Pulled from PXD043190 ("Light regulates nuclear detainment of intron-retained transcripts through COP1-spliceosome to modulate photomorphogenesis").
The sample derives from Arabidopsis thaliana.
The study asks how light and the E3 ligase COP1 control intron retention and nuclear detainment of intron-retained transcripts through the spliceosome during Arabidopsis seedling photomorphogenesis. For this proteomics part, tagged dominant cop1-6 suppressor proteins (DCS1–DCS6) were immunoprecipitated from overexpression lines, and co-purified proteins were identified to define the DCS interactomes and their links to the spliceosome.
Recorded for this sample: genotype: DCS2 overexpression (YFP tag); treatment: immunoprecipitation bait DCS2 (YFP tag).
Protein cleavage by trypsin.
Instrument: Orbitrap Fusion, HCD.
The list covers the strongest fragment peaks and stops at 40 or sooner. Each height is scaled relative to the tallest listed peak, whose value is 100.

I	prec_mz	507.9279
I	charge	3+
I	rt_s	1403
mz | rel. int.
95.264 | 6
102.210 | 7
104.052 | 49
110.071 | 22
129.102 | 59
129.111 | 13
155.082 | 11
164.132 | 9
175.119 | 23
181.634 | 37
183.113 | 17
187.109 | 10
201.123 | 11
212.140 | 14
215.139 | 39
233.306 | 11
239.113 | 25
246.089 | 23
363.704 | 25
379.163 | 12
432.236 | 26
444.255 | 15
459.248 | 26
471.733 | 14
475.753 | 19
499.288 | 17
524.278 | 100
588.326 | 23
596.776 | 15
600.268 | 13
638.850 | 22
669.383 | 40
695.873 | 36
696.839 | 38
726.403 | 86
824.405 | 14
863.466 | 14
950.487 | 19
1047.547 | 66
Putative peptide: MNTKPSHGPIHFR [confident, 99%]
Modified residues: none; Theoretical neutral mass: 1520.7671 Da; Error: -3.4 ppm; Backbone bonds with an ion: 10 of 12; Observed mass: 1520.762 Da; Order not fixed by the main ion series: P9-I10, H11-F12
Ions assigned: {"104.052": "immonium M", "110.071": "immonium H", "155.082": "int. GP", "175.119": "y1", "246.089": "b2", "363.704": "y6++", "432.236": "y7++", "459.248": "y3", "475.753": "y8++", "524.278": "y9++", "588.326": "y10++", "638.850": "y11++", "669.383": "y5", "695.873": "y12++", "726.403": "y6", "863.466": "y7", "950.487": "y8", "1047.547": "y9"}